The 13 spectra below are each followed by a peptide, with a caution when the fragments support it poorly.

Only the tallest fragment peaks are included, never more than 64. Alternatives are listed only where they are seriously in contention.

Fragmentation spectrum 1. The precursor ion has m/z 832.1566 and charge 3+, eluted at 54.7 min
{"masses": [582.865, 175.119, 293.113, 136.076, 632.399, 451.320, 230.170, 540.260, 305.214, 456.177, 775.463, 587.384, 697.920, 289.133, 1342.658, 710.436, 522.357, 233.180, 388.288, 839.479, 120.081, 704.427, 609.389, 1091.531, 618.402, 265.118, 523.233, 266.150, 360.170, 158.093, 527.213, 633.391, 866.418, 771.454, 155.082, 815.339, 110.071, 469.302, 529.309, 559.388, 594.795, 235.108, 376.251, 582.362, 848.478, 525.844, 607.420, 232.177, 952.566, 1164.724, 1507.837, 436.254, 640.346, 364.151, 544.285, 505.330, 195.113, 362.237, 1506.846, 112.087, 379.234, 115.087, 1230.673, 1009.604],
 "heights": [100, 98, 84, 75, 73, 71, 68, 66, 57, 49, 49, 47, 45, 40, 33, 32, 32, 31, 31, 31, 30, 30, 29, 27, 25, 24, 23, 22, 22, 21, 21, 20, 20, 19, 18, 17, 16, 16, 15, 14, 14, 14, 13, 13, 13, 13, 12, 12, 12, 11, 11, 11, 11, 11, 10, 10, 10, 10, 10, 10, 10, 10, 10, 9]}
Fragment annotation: {"451.320": "y1 +K[TMTpro]", "522.357": "y2 +A", "609.389": "y3 +S", "710.436": "y4 +T", "839.479": "y5 +E", "952.566": "y6 +I", "1230.673": "y8 +MF", "376.251": "b1 +[TMTpro]-A", "469.302": "b3^2+ +K[TMTpro]E", "525.844": "b4^2+ +L", "1164.724": "b5 +N", "582.865": "b5^2+", "632.399": "b6^2+ +V", "697.920": "b7^2+ +M", "771.454": "b8^2+ +F", "505.330": "y2-NH3", "120.081": "immonium F", "305.214": "cleaved tag"}
Potential peptides:
1. [TMTpro]-AK[TMTpro]ELNVMFIETSAK[TMTpro] at M+1 (prob. 99%)
Bond coverage: 12 of 13
Stretches of unproven order: K2-E3

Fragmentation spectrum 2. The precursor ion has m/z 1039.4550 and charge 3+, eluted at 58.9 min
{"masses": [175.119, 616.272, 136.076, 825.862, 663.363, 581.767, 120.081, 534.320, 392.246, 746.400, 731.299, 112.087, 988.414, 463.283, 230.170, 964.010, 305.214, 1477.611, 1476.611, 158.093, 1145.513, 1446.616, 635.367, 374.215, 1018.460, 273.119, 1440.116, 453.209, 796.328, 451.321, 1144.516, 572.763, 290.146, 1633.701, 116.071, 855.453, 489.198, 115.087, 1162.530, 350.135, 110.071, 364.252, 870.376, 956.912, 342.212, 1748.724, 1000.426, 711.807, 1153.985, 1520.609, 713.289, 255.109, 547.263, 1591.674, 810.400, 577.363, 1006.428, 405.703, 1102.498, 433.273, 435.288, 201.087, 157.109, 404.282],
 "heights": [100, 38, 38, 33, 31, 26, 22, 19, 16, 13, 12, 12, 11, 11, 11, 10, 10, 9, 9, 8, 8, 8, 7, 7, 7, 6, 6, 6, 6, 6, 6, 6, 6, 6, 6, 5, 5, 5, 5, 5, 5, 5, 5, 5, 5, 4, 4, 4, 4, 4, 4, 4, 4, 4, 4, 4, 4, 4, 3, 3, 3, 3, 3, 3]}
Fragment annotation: {"175.119": "y1 +R", "290.146": "y2 +D", "453.209": "y3 +Y", "616.272": "y4 +Y", "731.299": "y5 +D", "1162.530": "y8 +FQR", "581.767": "y8^2+", "711.807": "y10^2+ +YD[Dehydrated]", "825.862": "y12^2+ +LD", "956.912": "y14^2+ +FD", "1000.426": "y15^2+ +S", "1153.985": "y18^2+ +YGS", "392.246": "b1 +[TMTpro]-S", "463.283": "b2 +A", "534.320": "b3 +A", "663.363": "b4 +E", "810.400": "b5 +M[Oxidation]", "157.109": "y1-H2O", "158.093": "y1-NH3", "273.119": "y2-NH3", "713.289": "y5-H2O", "870.376": "y6-NH3", "1144.516": "y8-H2O", "572.763": "y8-H2O^2+", "1520.609": "y11-NH3", "1633.701": "y12-NH3", "1748.724": "y13-NH3", "746.400": "b5-CH4SO", "364.252": "a1", "435.288": "a2", "635.367": "a4", "201.087": "AE internal", "350.135": "SFD internal", "489.198": "LDYD[Dehydrated] internal", "547.263": "FQRD internal", "112.087": "immonium R-NH3", "120.081": "immonium F", "136.076": "immonium Y", "305.214": "cleaved tag"}
Potential peptides:
1. [TMTpro]-SAAEM[Oxidation]YGSSFDLDYD[Dehydrated]FQRDYYDR (prob. 85%)
Error: -1.1 ppm
Bond coverage: 15 of 22
Stretches of unproven order: Y6-S8, F10-D11, L12-D13, Y14-D15, F16-R18

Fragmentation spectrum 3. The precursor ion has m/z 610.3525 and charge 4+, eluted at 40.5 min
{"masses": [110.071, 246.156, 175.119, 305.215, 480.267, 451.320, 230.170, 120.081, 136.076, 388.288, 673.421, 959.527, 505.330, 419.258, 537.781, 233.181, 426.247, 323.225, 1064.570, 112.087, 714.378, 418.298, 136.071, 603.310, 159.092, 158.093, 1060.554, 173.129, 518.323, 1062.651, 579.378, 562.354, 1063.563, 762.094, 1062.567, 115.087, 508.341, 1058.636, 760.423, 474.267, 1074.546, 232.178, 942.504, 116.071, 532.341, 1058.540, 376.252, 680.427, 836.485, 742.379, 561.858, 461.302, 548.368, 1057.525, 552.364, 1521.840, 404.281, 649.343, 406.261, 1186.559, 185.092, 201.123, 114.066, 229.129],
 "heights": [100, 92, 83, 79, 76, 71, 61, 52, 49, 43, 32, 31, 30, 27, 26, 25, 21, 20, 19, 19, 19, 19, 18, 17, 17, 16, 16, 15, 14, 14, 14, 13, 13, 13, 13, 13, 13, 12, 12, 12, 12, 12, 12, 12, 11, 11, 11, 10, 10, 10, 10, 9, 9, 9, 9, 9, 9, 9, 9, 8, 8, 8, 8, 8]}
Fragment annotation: {"175.119": "y1 +R", "246.156": "y2 +A", "474.267": "y4 +VE", "603.310": "y5 +E", "959.527": "y8 +SLR", "480.267": "y8^2+", "1074.546": "y9 +N[Deamidated]", "537.781": "y9^2+", "419.258": "b1 +[TMTpro]-N", "532.341": "b2 +L", "561.858": "b5^2+ +K[TMTpro]AS", "158.093": "y1-NH3", "229.129": "y2-NH3", "742.379": "y6-NH3", "942.504": "y8-NH3", "1057.525": "y9-NH3", "112.087": "immonium R-NH3", "305.215": "cleaved tag"}
Potential peptides:
1. [TMTpro]-NLK[TMTpro]ASLEN[Deamidated]SLREVEAR (prob. 90%)
Error: +0.9 ppm
Bond coverage: 9 of 15
Stretches of unproven order: K3-S5, L6-E7, S9-R11, V13-E14

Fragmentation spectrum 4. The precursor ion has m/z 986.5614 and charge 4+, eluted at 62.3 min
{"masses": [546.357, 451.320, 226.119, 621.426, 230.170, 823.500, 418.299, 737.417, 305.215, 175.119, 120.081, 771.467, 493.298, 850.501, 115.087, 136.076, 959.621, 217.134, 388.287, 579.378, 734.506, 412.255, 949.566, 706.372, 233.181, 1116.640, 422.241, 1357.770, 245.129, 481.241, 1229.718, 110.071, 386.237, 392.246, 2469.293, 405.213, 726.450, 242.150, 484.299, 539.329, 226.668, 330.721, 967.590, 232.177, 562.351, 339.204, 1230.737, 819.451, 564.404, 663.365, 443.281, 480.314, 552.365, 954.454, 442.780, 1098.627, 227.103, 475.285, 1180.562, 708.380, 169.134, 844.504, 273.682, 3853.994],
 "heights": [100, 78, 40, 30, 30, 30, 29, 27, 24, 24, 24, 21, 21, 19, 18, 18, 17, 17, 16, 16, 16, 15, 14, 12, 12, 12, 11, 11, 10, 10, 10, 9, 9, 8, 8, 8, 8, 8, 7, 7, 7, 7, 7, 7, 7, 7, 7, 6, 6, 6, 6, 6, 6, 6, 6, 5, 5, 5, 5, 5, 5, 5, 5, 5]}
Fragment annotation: {"451.320": "y1 +K[TMTpro]", "564.404": "y2 +L", "621.426": "y3 +G", "734.506": "y4 +L", "959.621": "y6 +PQ", "480.314": "y6^2+", "1357.770": "y23^2+", "418.299": "b1 +[TMTpro]-L", "546.357": "b2 +Q", "771.467": "b4 +PQ", "1116.640": "b7 +ITM", "1229.718": "b8 +I", "967.590": "b6-H2O", "1098.627": "b7-H2O", "339.204": "PQI internal", "412.255": "QLGL internal", "481.241": "PPSAQ internal", "305.215": "cleaved tag"}
Potential peptides:
1. [TMTpro]-LQPQITMIPPSAQPPRTQ[Deamidated]TPPLGQTPQLGLK[TMTpro] (prob. 25%)
2. [TMTpro]-LQPQITMIPPSAQ[Deamidated]PPRTQTPPLGQTPQLGLK[TMTpro] (prob. 20%)
3. [TMTpro]-LQPQITMIPPSAQPPRTQTPPLGQ[Deamidated]TPQLGLK[TMTpro] (prob. 20%)
4. [TMTpro]-LQPQITMIPPSAQPPRTQTPPLGQTPQLGLK[TMTpro] at M+1 (prob. 20%)
A deamidated peptide is hard to tell from a heavier isotope of the unmodified one.

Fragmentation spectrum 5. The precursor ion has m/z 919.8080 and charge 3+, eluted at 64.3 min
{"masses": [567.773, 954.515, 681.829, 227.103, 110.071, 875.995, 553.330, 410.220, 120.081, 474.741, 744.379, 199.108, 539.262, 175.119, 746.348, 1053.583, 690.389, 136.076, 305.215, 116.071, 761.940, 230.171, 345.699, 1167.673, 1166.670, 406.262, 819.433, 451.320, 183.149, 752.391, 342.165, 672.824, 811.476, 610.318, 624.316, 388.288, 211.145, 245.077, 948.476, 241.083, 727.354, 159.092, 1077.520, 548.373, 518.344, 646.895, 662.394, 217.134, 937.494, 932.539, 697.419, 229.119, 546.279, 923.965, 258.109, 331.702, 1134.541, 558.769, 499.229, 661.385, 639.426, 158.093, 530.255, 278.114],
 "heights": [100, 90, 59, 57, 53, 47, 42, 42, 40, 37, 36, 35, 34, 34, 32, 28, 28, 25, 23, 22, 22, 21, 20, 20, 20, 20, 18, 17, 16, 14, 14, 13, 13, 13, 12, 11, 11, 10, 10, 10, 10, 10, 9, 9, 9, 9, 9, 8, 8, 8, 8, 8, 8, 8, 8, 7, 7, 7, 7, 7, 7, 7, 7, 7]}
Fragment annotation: {"175.119": "y1 +R", "546.279": "y4 +WNA", "744.379": "y6 +PT", "954.515": "y8 +PL", "1053.583": "y9 +V", "1166.670": "y10 +I", "406.262": "b1 +[TMTpro]-T", "553.330": "b2 +F", "690.389": "b3 +H", "345.699": "b3^2+", "819.433": "b4 +E", "410.220": "b4^2+", "948.476": "b5 +E", "474.741": "b5^2+", "1077.520": "b6 +E", "539.262": "b6^2+", "1134.541": "b7 +G", "567.773": "b7^2+", "624.316": "b8^2+ +I", "681.829": "b9^2+ +D", "746.348": "b10^2+ +E", "158.093": "y1-NH3", "727.354": "y6-NH3", "937.494": "y8-NH3", "530.255": "b6-H2O^2+", "558.769": "b7-H2O^2+", "672.824": "b9-H2O^2+", "662.394": "a3", "183.149": "PL-CO internal", "199.108": "PT internal", "211.145": "PL internal", "229.119": "ID internal", "245.077": "DE internal", "499.229": "PTWN internal", "110.071": "immonium H", "120.081": "immonium F", "159.092": "immonium W", "305.215": "cleaved tag", "1167.673": "y10 M+1"}
Potential peptides:
1. [TMTpro]-TFHEEEGIDEVIVPLPTWNAR at M+1 (prob. 99%)
Bond coverage: 16 of 20
Stretches of unproven order: P14-L15, P16-T17, W18-A20

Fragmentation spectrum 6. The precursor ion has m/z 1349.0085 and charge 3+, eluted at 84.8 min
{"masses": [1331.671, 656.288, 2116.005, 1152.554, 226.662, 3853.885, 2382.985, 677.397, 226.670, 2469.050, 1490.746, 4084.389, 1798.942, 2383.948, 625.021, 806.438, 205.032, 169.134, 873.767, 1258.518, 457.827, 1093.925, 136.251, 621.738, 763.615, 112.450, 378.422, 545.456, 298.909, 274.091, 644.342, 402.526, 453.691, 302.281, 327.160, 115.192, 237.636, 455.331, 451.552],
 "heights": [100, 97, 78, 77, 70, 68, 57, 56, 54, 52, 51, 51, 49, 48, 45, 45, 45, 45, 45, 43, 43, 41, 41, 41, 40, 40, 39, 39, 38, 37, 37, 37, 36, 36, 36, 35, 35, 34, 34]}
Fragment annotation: {"1331.671": "y11", "1798.942": "y16", "677.397": "b3 +[TMTpro]-QML", "806.438": "b4 +E", "1152.554": "b8"}
Potential peptides:
1. [TMTpro]-QMLESSGDPLPLSDQDVEPVLSAPESLQNLFNNR at M+1 (prob. 55%)

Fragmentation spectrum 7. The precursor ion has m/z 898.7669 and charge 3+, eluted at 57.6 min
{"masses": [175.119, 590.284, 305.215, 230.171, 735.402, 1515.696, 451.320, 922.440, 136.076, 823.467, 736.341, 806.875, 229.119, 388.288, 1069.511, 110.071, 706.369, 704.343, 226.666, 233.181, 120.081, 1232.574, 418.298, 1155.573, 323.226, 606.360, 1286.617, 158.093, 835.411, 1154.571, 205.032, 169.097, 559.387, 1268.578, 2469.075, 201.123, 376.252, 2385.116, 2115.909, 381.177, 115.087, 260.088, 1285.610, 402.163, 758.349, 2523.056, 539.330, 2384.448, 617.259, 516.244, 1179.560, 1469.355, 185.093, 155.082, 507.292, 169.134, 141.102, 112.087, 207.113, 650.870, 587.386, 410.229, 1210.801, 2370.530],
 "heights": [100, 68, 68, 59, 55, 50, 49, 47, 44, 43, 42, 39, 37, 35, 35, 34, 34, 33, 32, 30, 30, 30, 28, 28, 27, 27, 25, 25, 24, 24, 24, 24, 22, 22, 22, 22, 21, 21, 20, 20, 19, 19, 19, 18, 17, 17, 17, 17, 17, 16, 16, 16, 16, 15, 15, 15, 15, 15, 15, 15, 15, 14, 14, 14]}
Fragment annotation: {"175.119": "y1 +R", "823.467": "y7", "1154.571": "y10 +SED", "1285.610": "y11 +M", "418.298": "b1 +[TMTpro]-I", "1179.560": "b7", "590.284": "b7^2+", "704.343": "b9^2+ +VE", "158.093": "y1-NH3", "735.402": "y6-NH3", "1268.578": "y11-NH3", "112.087": "immonium R-NH3", "136.076": "immonium Y", "305.215": "cleaved tag", "1155.573": "y10 M+1", "1286.617": "y11 M+1"}
Potential peptides:
1. [TMTpro]-IRCEEEDVEMSEDAYTVLTR at M+2 (prob. 90%)
Bond coverage: 6 of 19
Stretches of unproven order: R2-D7, V8-E9, S11-D13, A14-T19

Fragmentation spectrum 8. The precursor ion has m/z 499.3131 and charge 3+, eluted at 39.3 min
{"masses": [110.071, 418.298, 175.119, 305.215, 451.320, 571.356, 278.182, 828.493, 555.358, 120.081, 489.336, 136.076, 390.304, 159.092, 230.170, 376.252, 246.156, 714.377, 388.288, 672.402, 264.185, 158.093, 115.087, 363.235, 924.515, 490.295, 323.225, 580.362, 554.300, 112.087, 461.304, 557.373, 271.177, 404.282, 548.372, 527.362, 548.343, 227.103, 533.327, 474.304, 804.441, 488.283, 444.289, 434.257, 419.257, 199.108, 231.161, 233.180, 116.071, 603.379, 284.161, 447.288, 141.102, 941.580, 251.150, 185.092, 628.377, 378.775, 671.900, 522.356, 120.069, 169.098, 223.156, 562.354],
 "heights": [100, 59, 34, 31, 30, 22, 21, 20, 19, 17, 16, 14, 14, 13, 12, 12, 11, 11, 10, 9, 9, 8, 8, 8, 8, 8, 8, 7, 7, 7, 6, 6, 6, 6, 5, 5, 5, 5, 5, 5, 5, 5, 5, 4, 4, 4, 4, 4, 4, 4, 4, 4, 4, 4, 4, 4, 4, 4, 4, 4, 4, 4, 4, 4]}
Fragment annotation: {"175.119": "y1 +R", "474.304": "y4 +SVI", "571.356": "y5 +P", "672.402": "y6 +T", "828.493": "y8 +GV", "941.580": "y9 +L", "418.298": "b1 +[TMTpro]-L", "555.358": "b2 +H", "278.182": "b2^2+", "363.235": "b4^2+ +LG", "158.093": "y1-NH3", "271.177": "y2-NH3", "390.304": "a1", "527.362": "a2", "185.092": "PS internal", "199.108": "TP internal", "223.156": "HL-CO internal", "251.150": "HL internal", "284.161": "PSV internal", "110.071": "immonium H", "112.087": "immonium R-NH3", "305.215": "cleaved tag"}
Potential peptides:
1. [TMTpro]-LHLGVTPSVIR (prob. 99%)
Error: -2.1 ppm
Bond coverage: 8 of 10
Stretches of unproven order: S8-I10

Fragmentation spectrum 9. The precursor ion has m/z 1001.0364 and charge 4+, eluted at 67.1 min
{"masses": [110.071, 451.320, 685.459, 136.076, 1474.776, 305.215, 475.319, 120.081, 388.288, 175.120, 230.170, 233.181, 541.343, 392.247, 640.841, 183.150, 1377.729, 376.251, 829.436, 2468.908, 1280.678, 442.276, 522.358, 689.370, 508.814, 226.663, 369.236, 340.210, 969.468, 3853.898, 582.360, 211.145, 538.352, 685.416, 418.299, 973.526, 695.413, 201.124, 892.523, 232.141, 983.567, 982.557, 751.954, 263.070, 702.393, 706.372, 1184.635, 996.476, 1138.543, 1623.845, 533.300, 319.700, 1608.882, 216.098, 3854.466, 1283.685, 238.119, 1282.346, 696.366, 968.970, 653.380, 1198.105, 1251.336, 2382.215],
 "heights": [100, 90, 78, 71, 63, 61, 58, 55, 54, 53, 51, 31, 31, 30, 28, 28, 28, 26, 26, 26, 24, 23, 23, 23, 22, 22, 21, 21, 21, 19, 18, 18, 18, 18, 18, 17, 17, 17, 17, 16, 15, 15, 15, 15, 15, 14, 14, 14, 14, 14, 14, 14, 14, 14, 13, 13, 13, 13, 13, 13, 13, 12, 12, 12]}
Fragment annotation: {"175.120": "y1 +R", "829.436": "y7", "1280.678": "y12", "640.841": "y12^2+", "1377.729": "y13 +P", "689.370": "y13^2+", "1474.776": "y14 +P", "376.251": "b1 +[TMTpro]-A", "475.319": "b2 +V", "685.459": "b4 +PI", "508.814": "b7^2+ +PPH", "695.413": "b10^2+ +PIY", "751.954": "b11^2+ +I", "892.523": "b14^2+ +PPS", "183.150": "PI-CO internal", "211.145": "PI internal", "110.071": "immonium H", "120.081": "immonium F", "136.076": "immonium Y", "305.215": "cleaved tag"}
Potential peptides:
1. [TMTpro]-AVPIPPHPIYIPPSMMEHTLPPPPSGLPFNAQPR at M+1 (prob. 90%)
Bond coverage: 12 of 33
Stretches of unproven order: P3-I4, P5-H7, P8-Y10, P12-S14, M15-L20, P23-L27, P28-P33

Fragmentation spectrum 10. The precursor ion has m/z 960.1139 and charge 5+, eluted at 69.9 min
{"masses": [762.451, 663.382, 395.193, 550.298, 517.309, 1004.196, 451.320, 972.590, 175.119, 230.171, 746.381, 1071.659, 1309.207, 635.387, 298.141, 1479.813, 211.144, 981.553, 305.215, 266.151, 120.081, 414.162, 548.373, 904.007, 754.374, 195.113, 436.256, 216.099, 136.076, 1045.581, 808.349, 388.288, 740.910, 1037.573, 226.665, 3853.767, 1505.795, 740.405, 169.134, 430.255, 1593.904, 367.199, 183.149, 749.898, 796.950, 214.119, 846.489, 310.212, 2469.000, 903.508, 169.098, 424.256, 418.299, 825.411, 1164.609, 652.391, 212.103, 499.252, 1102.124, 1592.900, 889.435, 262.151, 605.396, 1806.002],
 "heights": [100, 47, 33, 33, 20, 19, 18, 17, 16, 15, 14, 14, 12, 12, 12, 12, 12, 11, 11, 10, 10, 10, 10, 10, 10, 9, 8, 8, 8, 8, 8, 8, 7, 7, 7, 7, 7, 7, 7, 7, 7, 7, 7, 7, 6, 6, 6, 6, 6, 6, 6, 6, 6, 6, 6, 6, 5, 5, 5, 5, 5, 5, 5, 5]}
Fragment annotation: {"175.119": "y1 +R", "517.309": "y5", "746.381": "y7 +ND", "1479.813": "y11", "740.405": "y11^2+", "1592.900": "y12 +I", "796.950": "y12^2+", "846.489": "y13^2+ +V", "1806.002": "y14 +N", "903.508": "y14^2+", "981.553": "y16^2+ +GV", "1045.581": "y17^2+ +Q", "1102.124": "y18^2+ +L", "1505.795": "y26^2+", "1004.196": "y26^3+", "436.256": "b1 +[TMTpro]-M", "550.298": "b2 +N", "663.382": "b3 +I", "762.451": "b4 +V", "972.590": "b6 +PI", "1071.659": "b7 +V", "635.387": "a3", "169.098": "PA internal", "183.149": "PI-CO internal", "195.113": "PP internal", "211.144": "PI internal", "212.103": "PN internal", "214.119": "VN internal", "216.099": "NT internal", "266.151": "PPA internal", "298.141": "PAE internal", "310.212": "IVP internal", "395.193": "PPAE internal", "414.162": "PNSD internal", "424.256": "NIVP internal", "305.215": "cleaved tag", "740.910": "y11^2+ M+1", "904.007": "y14^2+ M+1", "1593.904": "y12 M+1"}
Potential peptides:
1. [TMTpro]-MNIVPIVNTNDAVVPPAEPNSDLQGVNVISVK[TMTpro]DNDSLAAR at M+2 (prob. 30%)
2. [TMTpro]-MNIVPIVNTN[Deamidated]DAVVPPAEPNSDLQGVNVISVK[TMTpro]DNDSLAAR at M+1 (prob. 25%)
3. [TMTpro]-MNIVPIVNTNDAVVPPAEPN[Deamidated]SDLQGVNVISVK[TMTpro]DNDSLAAR at M+1 (prob. 20%)
4. [TMTpro]-MNIVPIVN[Deamidated]TNDAVVPPAEPNSDLQGVNVISVK[TMTpro]DNDSLAAR at M+1 (prob. 15%)
A deamidated peptide is hard to tell from a heavier isotope of the unmodified one.

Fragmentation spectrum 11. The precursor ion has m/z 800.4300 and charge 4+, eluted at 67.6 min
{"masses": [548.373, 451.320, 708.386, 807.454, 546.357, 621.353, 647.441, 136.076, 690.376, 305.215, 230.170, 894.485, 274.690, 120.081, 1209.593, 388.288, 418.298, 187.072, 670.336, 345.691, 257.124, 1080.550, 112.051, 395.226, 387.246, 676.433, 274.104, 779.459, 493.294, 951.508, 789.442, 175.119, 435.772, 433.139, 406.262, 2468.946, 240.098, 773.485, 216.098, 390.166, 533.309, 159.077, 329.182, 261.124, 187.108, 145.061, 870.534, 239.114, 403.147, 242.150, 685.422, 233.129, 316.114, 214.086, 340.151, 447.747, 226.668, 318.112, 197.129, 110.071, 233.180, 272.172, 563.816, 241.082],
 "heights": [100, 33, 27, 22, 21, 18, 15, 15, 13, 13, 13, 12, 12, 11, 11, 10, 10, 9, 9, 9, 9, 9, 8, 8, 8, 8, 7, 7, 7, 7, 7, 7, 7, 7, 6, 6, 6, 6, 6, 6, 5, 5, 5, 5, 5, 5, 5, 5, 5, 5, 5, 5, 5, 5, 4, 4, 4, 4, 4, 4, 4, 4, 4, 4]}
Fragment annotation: {"451.320": "y1 +K[TMTpro]", "548.373": "y2 +P", "274.690": "y2^2+", "647.441": "y3 +V", "406.262": "b1 +[TMTpro]-T", "493.294": "b2 +S", "621.353": "b3 +Q", "708.386": "b4 +S", "807.454": "b5 +V", "894.485": "b6 +S", "951.508": "b7 +G", "1080.550": "b8 +E", "1209.593": "b9 +E", "690.376": "b4-H2O", "789.442": "b5-H2O", "779.459": "a5", "145.061": "SG internal", "159.077": "GE-CO internal", "187.072": "GE internal", "187.108": "SV internal", "197.129": "VP internal", "216.098": "SQ internal", "242.150": "QL internal", "257.124": "QQ internal", "274.104": "SGE internal", "316.114": "GEE internal", "318.112": "DAM internal", "329.182": "QLS internal", "403.147": "SGEE internal", "433.139": "DAMD internal", "305.215": "cleaved tag"}
Potential peptides:
1. [TMTpro]-TSQSVSGEEIDAMDVQQLSQIVPK[TMTpro] at M+1 (prob. 95%)
Bond coverage: 12 of 23
Stretches of unproven order: I10-I21

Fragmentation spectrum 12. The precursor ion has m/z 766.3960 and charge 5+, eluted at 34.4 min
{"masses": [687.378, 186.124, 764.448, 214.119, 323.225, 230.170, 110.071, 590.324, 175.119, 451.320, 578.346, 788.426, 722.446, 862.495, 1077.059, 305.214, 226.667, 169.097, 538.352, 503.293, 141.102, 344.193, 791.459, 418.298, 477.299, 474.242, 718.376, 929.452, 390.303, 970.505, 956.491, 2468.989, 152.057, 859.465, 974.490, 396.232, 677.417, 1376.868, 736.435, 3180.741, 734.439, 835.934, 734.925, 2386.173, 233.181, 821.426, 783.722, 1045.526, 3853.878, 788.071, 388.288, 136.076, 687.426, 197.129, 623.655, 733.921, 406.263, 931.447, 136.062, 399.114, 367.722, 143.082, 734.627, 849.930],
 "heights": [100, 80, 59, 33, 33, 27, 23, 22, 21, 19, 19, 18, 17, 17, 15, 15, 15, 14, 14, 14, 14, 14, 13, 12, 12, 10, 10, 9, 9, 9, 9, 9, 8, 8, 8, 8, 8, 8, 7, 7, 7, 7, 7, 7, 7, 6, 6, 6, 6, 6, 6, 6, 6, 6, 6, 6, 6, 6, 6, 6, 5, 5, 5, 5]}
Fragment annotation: {"175.119": "y1 +R", "503.293": "y5", "590.324": "y6 +S", "687.378": "y7 +P", "344.193": "y7^2+", "788.426": "y8 +T", "859.465": "y9 +A", "974.490": "y10 +D", "1045.526": "y11 +A", "956.491": "b16^2+", "1077.059": "b19^2+ +LGA", "718.376": "b19^3+", "835.934": "b14-NH3^2+", "110.071": "immonium H", "305.214": "cleaved tag"}
Potential peptides:
1. [TMTpro]-NVLSDSRPAMAPGSSHLGAPASTTTAADATPSGSLAR at M+1 (prob. 90%)
Bond coverage: 10 of 36
Stretches of unproven order: N1-H16, L17-A19, P20-A26, G33-A36

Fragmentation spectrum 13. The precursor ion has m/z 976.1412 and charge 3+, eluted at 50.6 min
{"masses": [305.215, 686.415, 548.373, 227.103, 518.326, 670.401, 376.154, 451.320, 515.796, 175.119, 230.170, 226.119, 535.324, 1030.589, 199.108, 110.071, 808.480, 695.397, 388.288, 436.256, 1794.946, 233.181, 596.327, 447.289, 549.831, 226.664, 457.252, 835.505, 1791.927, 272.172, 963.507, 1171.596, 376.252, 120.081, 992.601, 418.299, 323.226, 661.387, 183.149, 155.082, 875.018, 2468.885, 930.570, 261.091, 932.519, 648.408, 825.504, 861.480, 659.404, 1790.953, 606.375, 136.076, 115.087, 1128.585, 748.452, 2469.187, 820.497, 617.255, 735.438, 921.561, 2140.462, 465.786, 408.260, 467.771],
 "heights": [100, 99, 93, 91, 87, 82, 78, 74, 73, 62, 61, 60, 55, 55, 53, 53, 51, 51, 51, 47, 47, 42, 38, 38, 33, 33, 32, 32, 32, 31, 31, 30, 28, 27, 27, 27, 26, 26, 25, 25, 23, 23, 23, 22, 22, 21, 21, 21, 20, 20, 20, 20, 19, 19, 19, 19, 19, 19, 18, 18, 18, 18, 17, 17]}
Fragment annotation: {"451.320": "y1 +K[TMTpro]", "548.373": "y2 +P", "748.452": "y4 +AE", "376.252": "b1 +[TMTpro]-A", "447.289": "b2 +A", "518.326": "b3 +A", "686.415": "b5 +PA", "659.404": "y3-H2O", "305.215": "cleaved tag"}
Potential peptides:
1. [TMTpro]-AAAPAPEEEM[Oxidation]DECEQALAAEPK[TMTpro] at M+2 (prob. 85%)
Bond coverage: 7 of 21
Stretches of unproven order: P4-A5, P6-A18, A19-E20

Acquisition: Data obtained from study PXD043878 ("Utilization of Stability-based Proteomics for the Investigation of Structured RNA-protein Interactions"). Origin (species): Homo sapiens. Sample conditions: strain: LNCaP; material: nuclear lysate. The protease here was trypsin. Fragmentation was carried out by HCD, with Orbitrap Exploris 480 as the instrument.